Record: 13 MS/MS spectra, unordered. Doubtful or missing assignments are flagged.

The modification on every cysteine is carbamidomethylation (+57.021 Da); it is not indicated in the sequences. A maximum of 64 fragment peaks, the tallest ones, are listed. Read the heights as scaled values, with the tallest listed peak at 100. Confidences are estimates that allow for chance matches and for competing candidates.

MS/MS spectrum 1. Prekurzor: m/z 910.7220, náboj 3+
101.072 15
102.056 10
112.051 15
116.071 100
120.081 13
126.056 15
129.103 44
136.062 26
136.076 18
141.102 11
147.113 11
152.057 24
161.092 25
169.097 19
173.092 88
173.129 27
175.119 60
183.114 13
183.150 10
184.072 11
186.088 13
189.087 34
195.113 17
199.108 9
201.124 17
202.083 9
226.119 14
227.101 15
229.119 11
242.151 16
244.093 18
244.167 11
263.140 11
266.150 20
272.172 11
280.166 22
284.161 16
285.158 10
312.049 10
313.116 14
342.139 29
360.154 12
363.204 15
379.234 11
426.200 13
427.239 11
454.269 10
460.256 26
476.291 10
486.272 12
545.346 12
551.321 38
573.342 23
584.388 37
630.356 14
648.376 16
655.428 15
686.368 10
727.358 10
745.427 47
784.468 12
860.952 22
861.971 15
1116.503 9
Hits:
1. TSIDQSINYKDDS[+79.9663]S[+79.9663]DDEAPLAKR at M+2 | less likely
2. TSIDQS[+79.9663]INY[+79.9663]KDDSSDDEAPLAKR at M+2 | less likely
3. TSIDQSINY[+79.9663]KDDSS[+79.9663]DDEAPLAKR at M+2 | less likely
4. TSIDQSINY[+79.9663]KDDS[+79.9663]SDDEAPLAKR at M+2 | less likely
The doubt is over which residue is modified.
Identified fragments under the best match: 101.072: immonium Q | 102.056: immonium E | 136.076: immonium Y | 161.092: a2 | 175.119: y1 | 189.087: b2 | 284.161: b3-H2O | 584.388: y5 | 655.428: y6 | 727.358: b7-H2O | 784.468: y7

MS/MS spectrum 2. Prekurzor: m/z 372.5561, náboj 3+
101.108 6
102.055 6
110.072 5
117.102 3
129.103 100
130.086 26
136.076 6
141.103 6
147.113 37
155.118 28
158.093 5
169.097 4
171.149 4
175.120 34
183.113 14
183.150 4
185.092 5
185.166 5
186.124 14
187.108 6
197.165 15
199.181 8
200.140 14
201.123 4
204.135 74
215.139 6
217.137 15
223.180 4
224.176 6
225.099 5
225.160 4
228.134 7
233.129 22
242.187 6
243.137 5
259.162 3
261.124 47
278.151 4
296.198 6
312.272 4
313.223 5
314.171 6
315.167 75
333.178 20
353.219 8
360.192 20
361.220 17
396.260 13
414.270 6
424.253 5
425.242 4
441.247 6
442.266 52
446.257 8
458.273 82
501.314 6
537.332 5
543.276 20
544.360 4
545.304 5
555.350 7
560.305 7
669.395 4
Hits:
1. KLEALNIEGK at M+1 | almost certain
Protein: Eukaryotic translation initiation factor 2 beta subunit (NCU04640, V5IMJ8)
Identified fragments: 101.108: a1 | 102.055: immonium E | 129.103: y1-H2O | 130.086: y1-NH3 | 147.113: y1 | 186.124: y2-H2O | 187.108: y2-NH3 | 204.135: y2 | 224.176: b2-H2O | 225.160: b2-NH3 | 242.187: b2 | 314.171: internal-LEA | 315.167: y3-H2O | 333.178: y3 | 353.219: b3-H2O | 414.270: a4 | 424.253: b4-H2O | 425.242: b4-NH3 | 442.266: b4 | 446.257: y4 | 543.276: y5-NH3 | 555.350: b5 | 560.305: y5 | 669.395: b6

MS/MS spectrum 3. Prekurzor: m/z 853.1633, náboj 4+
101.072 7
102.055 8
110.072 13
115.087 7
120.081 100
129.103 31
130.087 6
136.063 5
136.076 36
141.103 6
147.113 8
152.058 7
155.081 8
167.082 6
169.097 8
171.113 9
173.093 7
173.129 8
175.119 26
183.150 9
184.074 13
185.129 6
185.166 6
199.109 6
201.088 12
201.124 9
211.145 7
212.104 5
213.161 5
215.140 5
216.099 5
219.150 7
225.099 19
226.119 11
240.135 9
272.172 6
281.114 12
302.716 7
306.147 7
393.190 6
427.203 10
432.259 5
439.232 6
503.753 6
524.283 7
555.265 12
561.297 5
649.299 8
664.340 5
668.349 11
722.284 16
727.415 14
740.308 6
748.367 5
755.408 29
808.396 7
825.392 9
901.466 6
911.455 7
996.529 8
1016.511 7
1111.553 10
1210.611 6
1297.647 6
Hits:
1. SHSVISAGS[+79.9663]PTSTVLASGYDLSVDQTVIQHDR at M+2 | about even
2. SHSVIS[+79.9663]AGSPTSTVLASGYDLSVDQTVIQHDR at M+2 | less likely
The doubt is over which residue is modified.
Identified fragments under the best match: 101.072: immonium Q | 110.072: immonium H | 136.076: immonium Y | 175.119: y1 | 216.099: internal-SAG | 225.099: b2 | 393.190: b4-H2O | 427.203: y3 | 503.753: b11-H3PO4++ | 524.283: b5 | 555.265: y4 | 664.340: b7-H2O | 668.349: y5 | 808.396: b9-H3PO4 | 996.529: y8 | 1111.553: y9 | 1210.611: y10 | 1297.647: y11

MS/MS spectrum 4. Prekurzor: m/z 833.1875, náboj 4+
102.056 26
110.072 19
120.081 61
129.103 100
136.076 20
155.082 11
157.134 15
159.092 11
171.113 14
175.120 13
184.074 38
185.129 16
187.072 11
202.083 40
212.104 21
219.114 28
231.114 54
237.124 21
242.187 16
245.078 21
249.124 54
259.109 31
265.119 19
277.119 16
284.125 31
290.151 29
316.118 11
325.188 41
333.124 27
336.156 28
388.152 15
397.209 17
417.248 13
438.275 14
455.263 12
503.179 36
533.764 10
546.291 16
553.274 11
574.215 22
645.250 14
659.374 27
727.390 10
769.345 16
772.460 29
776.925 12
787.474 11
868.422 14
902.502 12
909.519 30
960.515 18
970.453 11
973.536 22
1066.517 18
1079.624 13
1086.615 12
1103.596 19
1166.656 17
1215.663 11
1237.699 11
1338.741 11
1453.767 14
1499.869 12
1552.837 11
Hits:
1. EFEDAAFALKPGEISGIVDTASGLHLIERLE at M+2 | highly likely
Protein: Peptidyl-prolyl cis-trans isomerase ssp-1 (ssp-1, O60045)
Identified fragments: 102.056: a1 | 110.072: immonium H | 120.081: immonium F | 155.082: internal-PG | 157.134: internal-AL-CO | 171.113: internal-GI | 185.129: internal-AL | 187.072: internal-DA | 219.114: internal-AF | 242.187: internal-LK | 245.078: internal-ED | 249.124: a2 | 259.109: b2-H2O | 277.119: b2 | 284.125: internal-PGE | 290.151: internal-AAF | 316.118: internal-EDA | 388.152: b3-H2O | 397.209: internal-PGEI | 417.248: y3 | 455.263: y7++ | 503.179: b4-H2O | 546.291: y4 | 574.215: b5-H2O | 645.250: b6-H2O | 659.374: y5 | 727.390: y13++ | 772.460: y6 | 776.925: y14++ | 909.519: y7 | 1079.624: y9 | 1103.596: y21++ | 1166.656: y10 | 1215.663: y23-NH3++ | 1237.699: y11 | 1338.741: y12 | 1453.767: y13 | 1552.837: y14

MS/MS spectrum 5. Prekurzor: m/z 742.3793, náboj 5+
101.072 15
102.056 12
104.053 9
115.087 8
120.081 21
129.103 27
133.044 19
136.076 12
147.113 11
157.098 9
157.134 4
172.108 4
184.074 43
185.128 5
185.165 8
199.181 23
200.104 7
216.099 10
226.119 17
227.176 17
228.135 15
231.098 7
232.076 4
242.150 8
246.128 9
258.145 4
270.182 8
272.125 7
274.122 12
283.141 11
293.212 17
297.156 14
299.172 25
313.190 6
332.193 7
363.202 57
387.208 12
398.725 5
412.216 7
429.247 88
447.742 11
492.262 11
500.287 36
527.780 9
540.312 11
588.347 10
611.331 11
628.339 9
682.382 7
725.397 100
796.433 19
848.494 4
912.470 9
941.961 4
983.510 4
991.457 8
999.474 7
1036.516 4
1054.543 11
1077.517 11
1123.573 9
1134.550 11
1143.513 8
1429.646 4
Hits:
1. INALQAATEAACLILGVDETIRNEESQAPQAPGQK at M+1 | almost certain
Protein: T-complex protein 1 subunit eta (NCU09700, Q7S2S6)
Identified fragments: 101.072: immonium Q | 102.056: immonium E | 129.103: y1-H2O | 133.044: immonium C(cam) | 147.113: y1 | 157.098: internal-GV | 157.134: internal-AL-CO | 172.108: internal-QA-CO | 185.128: internal-AL | 199.181: internal-LI-CO | 200.104: internal-QA | 216.099: internal-SQ | 226.119: internal-PQ | 227.176: internal-LI | 228.135: b2 | 231.098: internal-TE | 232.076: internal-AC | 242.150: internal-LQ | 246.128: internal-CL-CO | 258.145: y2-NH3 | 270.182: internal-LGV | 272.125: internal-EAA | 274.122: internal-CL | 283.141: internal-PGQ | 297.156: internal-QAP | 299.172: b3 | 313.190: internal-ALQ | 332.193: y3 | 363.202: y7++ | 387.208: internal-CLI | 398.725: y8++ | 412.216: y4-NH3 | 429.247: y4 | 500.287: y5 | 540.312: b5 | 628.339: y6 | 682.382: b7 | 725.397: y7 | 796.433: y8 | 912.470: b9 | 941.961: y17++ | 983.510: b10 | 999.474: y18++ | 1054.543: b11 | 1077.517: y20++

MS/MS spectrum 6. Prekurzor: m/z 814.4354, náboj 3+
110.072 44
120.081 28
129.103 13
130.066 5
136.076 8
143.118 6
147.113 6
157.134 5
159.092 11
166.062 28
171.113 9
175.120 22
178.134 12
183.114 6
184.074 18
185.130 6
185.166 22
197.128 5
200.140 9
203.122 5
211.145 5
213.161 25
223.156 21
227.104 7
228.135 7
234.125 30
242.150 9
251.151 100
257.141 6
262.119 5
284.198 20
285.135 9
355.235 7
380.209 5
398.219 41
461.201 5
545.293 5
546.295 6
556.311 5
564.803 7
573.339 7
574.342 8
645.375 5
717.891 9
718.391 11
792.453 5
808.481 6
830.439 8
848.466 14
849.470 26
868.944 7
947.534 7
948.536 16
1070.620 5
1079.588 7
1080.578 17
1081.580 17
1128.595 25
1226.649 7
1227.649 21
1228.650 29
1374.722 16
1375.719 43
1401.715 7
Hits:
1. VLAVAIETEISWPEIEELKDR at M+1 | more likely than not
Identified fragments: 159.092: immonium W | 175.120: y1 | 185.166: a2 | 213.161: b2 | 284.198: b3 | 564.803: y9++ | 1128.595: y9 | 1401.715: y11

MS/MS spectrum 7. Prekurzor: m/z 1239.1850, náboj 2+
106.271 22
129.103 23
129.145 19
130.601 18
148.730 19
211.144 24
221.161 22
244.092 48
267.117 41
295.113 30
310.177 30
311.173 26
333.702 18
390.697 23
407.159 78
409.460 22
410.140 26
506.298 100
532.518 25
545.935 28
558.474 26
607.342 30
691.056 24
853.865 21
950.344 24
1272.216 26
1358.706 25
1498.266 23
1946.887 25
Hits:
1. MYDQLSPLGPILLALTAATPVYK at M+2 | about even
Identified fragments: 129.103: y1-H2O | 267.117: a2 | 295.113: b2 | 310.177: y2 | 407.159: internal-YDQ | 410.140: b3 | 506.298: y4 | 607.342: y5

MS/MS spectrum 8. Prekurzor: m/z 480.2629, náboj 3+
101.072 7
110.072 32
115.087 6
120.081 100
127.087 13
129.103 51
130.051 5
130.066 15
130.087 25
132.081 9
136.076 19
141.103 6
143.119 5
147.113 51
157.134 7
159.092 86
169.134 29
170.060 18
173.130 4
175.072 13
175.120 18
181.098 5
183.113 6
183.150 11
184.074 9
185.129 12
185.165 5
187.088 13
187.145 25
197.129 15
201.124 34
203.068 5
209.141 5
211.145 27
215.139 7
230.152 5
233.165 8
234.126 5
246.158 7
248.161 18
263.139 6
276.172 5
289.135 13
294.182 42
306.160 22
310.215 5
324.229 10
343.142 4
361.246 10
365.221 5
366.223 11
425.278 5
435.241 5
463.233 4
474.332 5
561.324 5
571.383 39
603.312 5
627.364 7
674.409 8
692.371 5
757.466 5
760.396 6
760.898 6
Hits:
1. DIPVLMETHAAIK at M+1 | about even
2. ITLEAVHNWVTR | less likely
The fragments do not clearly separate these candidates.
Identified fragments under the best match: 110.072: immonium H | 129.103: y1-H2O | 130.087: y1-NH3 | 147.113: y1 | 201.124: a2

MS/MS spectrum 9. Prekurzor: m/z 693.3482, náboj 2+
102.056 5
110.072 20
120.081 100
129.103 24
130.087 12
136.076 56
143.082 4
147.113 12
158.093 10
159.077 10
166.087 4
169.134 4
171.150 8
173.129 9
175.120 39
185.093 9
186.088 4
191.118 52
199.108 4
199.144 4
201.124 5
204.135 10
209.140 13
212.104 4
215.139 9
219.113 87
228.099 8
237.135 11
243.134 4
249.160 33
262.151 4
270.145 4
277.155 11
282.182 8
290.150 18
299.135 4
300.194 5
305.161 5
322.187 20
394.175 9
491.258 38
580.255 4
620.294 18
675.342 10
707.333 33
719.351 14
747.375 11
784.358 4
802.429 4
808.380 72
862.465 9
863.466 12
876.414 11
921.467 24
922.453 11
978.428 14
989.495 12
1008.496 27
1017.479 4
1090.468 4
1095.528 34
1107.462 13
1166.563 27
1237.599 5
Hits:
1. FAASSLTSEGATSR at M+1 | highly likely
Protein: RNA helicase (NCU05802, Q7S5P1)
Identified fragments: 102.056: immonium E | 120.081: immonium F | 143.082: internal-AA | 158.093: y1-NH3 | 159.077: internal-AS | 173.129: internal-SL-CO | 175.120: y1 | 191.118: a2 | 201.124: internal-SL | 215.139: internal-LT | 219.113: b2 | 262.151: y2 | 290.150: b3 | 491.258: y5 | 620.294: y6 | 707.333: y7 | 808.380: y8 | 876.414: b9-H2O | 921.467: y9 | 1008.496: y10 | 1095.528: y11 | 1166.563: y12 | 1237.599: y13

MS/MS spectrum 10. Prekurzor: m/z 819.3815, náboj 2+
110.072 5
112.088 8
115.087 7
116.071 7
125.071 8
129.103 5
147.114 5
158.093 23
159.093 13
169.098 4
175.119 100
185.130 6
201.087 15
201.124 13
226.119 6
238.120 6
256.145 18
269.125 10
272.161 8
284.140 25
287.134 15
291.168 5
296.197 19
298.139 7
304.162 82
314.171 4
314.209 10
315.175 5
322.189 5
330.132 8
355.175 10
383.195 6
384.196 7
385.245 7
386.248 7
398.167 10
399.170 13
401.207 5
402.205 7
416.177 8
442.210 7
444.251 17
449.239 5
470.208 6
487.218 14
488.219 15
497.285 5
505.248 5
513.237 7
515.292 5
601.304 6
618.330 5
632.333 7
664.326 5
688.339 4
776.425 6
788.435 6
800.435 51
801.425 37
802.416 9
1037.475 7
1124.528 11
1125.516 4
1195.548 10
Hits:
1. ASPWASGGTGTGSAGTSGK at M+1 | highly likely
Protein: Nucleoporin Nup159/Nup146 N-terminal domain-containing protein (NCU08604, Q7SDF8)
Identified fragments: 129.103: y1-H2O | 147.114: y1 | 159.093: immonium W | 238.120: b3-H2O | 291.168: y3 | 383.195: y9++ | 442.210: b4 | 449.239: y5 | 513.237: b5 | 664.326: y8 | 1037.475: y13 | 1124.528: y14 | 1195.548: y15

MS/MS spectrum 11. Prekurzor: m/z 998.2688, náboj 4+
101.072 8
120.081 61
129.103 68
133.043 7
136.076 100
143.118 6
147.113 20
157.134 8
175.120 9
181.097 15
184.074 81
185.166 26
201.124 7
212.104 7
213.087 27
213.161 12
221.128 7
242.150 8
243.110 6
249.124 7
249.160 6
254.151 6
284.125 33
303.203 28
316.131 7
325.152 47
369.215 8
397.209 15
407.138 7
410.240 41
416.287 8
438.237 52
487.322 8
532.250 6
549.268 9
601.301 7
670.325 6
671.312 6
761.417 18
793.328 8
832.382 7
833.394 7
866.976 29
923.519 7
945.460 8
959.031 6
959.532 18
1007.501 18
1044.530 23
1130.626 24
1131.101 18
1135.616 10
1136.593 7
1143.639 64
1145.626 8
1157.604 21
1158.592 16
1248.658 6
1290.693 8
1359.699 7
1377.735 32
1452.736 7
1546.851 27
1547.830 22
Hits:
1. VIKYEQPDAIYCTFGGQTALSVGIQLKDEFEALGVK at M+2 | more likely than not
2. VIKYEQPDAIYCTFGGQ[+0.9840]TALSVGIQLKDEFEALGVK at M+1 | less likely
Either deamidation, or the instrument picked a heavier isotope.
Protein: Multifunctional protein pyr-3 (pyr-3, Q7S8A6)
Identified fragments under the best match: 101.072: immonium Q | 120.081: immonium F | 129.103: y1-H2O | 133.043: immonium C(cam) | 136.076: immonium Y | 147.113: y1 | 185.166: a2 | 201.124: internal-LS | 213.087: internal-PD | 213.161: b2 | 221.128: internal-TF-CO | 242.150: internal-IQ | 243.110: internal-GGQ | 249.124: internal-TF | 284.125: internal-PDA | 303.203: y3 | 397.209: internal-PDAI | 416.287: y4 | 438.237: y8-NH3++ | 487.322: y5 | 549.268: internal-KYEQ | 761.417: b6 | 866.976: y16++ | 923.519: y17++ | 959.031: y18++ | 959.532: y18++ 13C | 1007.501: y9 | 1044.530: b9 | 1130.626: y22++ | 1135.616: y10 | 1157.604: b10 | 1359.699: y12-NH3 | 1546.851: y14

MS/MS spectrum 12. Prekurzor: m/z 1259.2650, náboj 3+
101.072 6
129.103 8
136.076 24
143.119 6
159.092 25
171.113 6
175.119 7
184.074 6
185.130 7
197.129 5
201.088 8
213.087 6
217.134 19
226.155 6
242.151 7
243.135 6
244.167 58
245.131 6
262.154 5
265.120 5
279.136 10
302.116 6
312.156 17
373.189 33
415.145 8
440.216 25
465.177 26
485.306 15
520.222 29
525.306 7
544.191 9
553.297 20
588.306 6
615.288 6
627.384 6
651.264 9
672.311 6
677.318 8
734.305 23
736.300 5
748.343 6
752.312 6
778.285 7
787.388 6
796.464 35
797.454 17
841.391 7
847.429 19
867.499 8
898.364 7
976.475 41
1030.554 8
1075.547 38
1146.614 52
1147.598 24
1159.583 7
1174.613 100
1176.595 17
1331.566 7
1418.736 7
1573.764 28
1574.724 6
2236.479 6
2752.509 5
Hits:
1. YRDELGIEVVPFQMM[+15.9949]TYLPDSDEYAPVDQIPK at M+1 | about even
2. YRDELGIEVVPFQM[+15.9949]MTYLPDSDEYAPVDQIPK at M+1 | less likely
3. YRDELGIEVVPFQ[+0.9840]M[+15.9949]MTYLPDSDEYAPVDQIPK | less likely
Protein: Sulfate adenylyltransferase (cys-11, Q7SE75)
Identified fragments under the best match: 101.072: immonium Q | 129.103: y1-H2O | 136.076: immonium Y | 143.119: internal-LG-CO | 171.113: internal-LG | 197.129: internal-VP | 213.087: internal-PD | 217.134: internal-PF-CO | 226.155: y2-H2O | 242.151: internal-QI | 243.135: internal-EL | 244.167: y2 | 245.131: internal-PF | 265.120: internal-TY | 312.156: internal-PVD | 373.189: internal-PFQ | 415.145: internal-PDSD | 440.216: internal-PVDQ | 485.306: y4 | 544.191: internal-PDSDE | 553.297: internal-PVDQI | 651.264: internal-PFQMM[+15.9949] | 677.318: b5 | 752.312: internal-PFQMM[+15.9949]T | 787.388: y14++ | 796.464: y7 | 847.429: b7 | 867.499: y8 | 976.475: b8 | 1030.554: y9 | 1075.547: b9 | 1146.614: a10 | 1159.583: y10 | 1174.613: b10 | 1418.736: b12 | 1573.764: y14

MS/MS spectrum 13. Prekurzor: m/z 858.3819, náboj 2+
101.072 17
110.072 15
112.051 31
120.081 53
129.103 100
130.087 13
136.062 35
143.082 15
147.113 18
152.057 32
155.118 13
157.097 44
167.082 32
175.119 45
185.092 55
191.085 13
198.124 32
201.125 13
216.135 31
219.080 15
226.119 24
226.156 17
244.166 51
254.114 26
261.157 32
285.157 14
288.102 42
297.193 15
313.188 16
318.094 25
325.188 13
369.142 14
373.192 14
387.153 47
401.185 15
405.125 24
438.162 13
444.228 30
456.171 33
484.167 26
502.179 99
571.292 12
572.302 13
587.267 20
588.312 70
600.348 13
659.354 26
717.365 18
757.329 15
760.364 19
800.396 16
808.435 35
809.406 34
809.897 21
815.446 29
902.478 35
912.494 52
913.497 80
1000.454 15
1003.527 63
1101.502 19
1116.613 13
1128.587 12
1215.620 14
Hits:
1. PSSDDITSGVSKMS[+79.9663]PK | almost certain
Precursor mass error: +0.4 ppm
Protein: Ubiquitin-like protein smt3 (NCU05262, Q7S8C3)
Identified fragments: 129.103: y1-H2O | 130.087: y1-NH3 | 147.113: y1 | 157.097: a2 | 167.082: b2-H2O | 185.092: b2 | 226.156: y2-H2O | 244.166: y2 | 254.114: b3-H2O | 313.188: y3-H3PO4 | 318.094: internal-SDD | 369.142: b4-H2O | 387.153: b4 | 405.125: internal-SSDD | 444.228: y4-H3PO4 | 484.167: b5-H2O | 502.179: b5 | 659.354: y6-H3PO4 | 757.329: y6 | 815.446: y8-H3PO4 | 902.478: y9-H3PO4 | 1000.454: y9 | 1003.527: y10-H3PO4 | 1101.502: y10 | 1116.613: y11-H3PO4

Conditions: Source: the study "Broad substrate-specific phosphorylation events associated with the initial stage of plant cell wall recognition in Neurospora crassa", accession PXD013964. Organism(s): Neurospora crassa. Mycelia lysed, reduced, alkylated, trypsin digested, C18 desalted; 200 µg peptides enriched for phosphopeptides by Fe3+-NTA IMAC; label-free LC-MS/MS on Q Exactive (HF) for global and phospho-proteome. Digestion of the proteins employed trypsin.